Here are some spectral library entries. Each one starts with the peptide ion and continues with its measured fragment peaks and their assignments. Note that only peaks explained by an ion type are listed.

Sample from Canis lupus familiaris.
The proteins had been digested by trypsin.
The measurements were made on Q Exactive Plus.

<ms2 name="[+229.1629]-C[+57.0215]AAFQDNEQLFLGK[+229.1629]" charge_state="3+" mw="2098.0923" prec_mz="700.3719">
<mz_array>101.071 102.055 120.081 230.078 230.170 244.093 359.119 376.275 390.200 433.297 461.238 532.275 546.381 651.350 679.342 693.451 806.536 807.403 922.428 1036.473 1165.507</mz_array>
<intensity_array>16.06 11.34 100.00 6.22 57.98 12.51 6.50 22.15 8.25 82.47 15.19 55.77 44.53 7.39 37.48 38.13 11.12 20.24 17.53 7.36 10.12</intensity_array>
<label>"immonium Q" "immonium E" "immonium F" "int. DN" "cleaved tag" "int. QD" "int. DNE" "y1" "b1" "y2" "b2" "b3" "y3" "a4" "b4" "y4" "y5" "b5" "b6" "b7" "b8"</label>
</ms2>
Reliability: confident, 99%

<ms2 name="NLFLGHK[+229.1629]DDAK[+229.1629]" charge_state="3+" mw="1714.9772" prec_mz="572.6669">
<mz_array>110.072 120.081 167.093 195.088 200.139 211.106 228.134 230.170 233.165 261.160 357.193 358.173 375.203 376.276 447.314 447.935 496.958 517.816 562.341 586.346 614.857 667.374 671.399 677.368 744.934</mz_array>
<intensity_array>46.54 74.41 5.43 7.57 100.00 3.32 40.11 56.17 11.44 5.33 3.90 3.57 26.10 16.30 30.94 5.58 6.73 24.72 12.65 21.78 59.16 5.36 34.83 16.68 28.26</intensity_array>
<label>"immonium H" "immonium F" "int. GH-CO" "int. GH" "a2" "b2-NH3" "b2" "cleaved tag" "int. LF-CO" "int. LF" "b3-H2O" "b3-NH3" "b3" "y1" "y2" "y8^3" "y9^3" "y5^2" "y3" "y6^2" "y7^2" "int. GHK[+229.1629]D" "y8^2" "y4" "y9^2"</label>
</ms2>
Reliability: confident, 99%